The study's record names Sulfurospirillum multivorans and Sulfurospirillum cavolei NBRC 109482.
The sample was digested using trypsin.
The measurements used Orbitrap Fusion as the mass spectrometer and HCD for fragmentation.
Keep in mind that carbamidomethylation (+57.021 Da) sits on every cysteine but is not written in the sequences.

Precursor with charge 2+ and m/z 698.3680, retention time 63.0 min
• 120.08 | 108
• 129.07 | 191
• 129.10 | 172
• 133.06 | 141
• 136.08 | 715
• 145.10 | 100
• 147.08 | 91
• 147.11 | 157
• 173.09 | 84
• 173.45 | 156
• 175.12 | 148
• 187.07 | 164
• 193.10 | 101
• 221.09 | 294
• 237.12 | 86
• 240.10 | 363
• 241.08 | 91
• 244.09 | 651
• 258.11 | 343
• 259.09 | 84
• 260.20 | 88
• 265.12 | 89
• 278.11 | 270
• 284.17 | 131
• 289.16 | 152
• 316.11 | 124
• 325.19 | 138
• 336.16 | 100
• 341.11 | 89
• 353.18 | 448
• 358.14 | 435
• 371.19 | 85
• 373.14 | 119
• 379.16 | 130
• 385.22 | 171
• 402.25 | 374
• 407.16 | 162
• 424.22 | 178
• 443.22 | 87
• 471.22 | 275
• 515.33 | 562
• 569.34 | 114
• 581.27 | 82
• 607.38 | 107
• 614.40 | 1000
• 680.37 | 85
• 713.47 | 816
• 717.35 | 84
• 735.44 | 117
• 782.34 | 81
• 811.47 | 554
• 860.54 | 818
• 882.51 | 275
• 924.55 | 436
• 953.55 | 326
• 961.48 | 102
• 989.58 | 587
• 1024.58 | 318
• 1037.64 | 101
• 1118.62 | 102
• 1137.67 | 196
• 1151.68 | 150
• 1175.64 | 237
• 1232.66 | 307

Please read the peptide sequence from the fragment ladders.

Neutral mass 1394.721 Da (precursor m/z 698.3680, 2+).

y-ion series, C-terminus onward, starting at 19.018 (water plus a proton):
y1 175.12: +156.10 = R
y2 289.16: +114.04 = N
y3 402.25: +113.09 = L/I
y4 515.33: +113.08 = L/I
y5 614.40: +99.07 = V
y6 713.47: +99.07 = V
y7 860.54: +147.07 = F
y8 989.58: +129.04 = E
y9 1118.62: +129.04 = E
y10 1175.64: +57.02 = G
y11 1232.66: +57.02 = G
Mass difference, last y ion to MH+: 163.07 = Y

b-ion ladder, read starting at the N-terminus, from a single proton (1.007):
b2 221.09: +220.08 = possibly G + Y (order not shown)
b3 278.11: +57.02 = G
b4 407.16: +129.05 = E
b 782.34: +375.18 = a gap, left open

Calculated mass 1394.719 Da; matched peptide YGGEEFVVILNR. The mass differences alone cannot distinguish L from I.

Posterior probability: 0.99
Assignments: y1 (175.12), y2 (289.16), y3 (402.25), y4 (515.33), y5 (614.40), y6 (713.47), y7 (860.54), y8 (989.58), y9 (1118.62), y10 (1175.64), y11 (1232.66), b2 (221.09), b3 (278.11), b4 (407.16), b7 (782.34), y3-NH3 (385.22), a2 (193.10), a4 (379.16), int GE (187.07), int EE-H2O (241.08), int GGE (244.09), int EE (259.09), int GEE (316.11), int GGEE (373.14), imm. F (120.08), imm. Y (136.08)
Likely co-fragmented peptide: EQLAAFQYAIIK/2 at m/z 697.89, with y1 (147.11), b2 (258.11), y2 (260.20), b3 (371.19), y5 (607.38), y6 (735.44), y7 (882.51), y8 (953.55), y9 (1024.58), y10 (1137.67)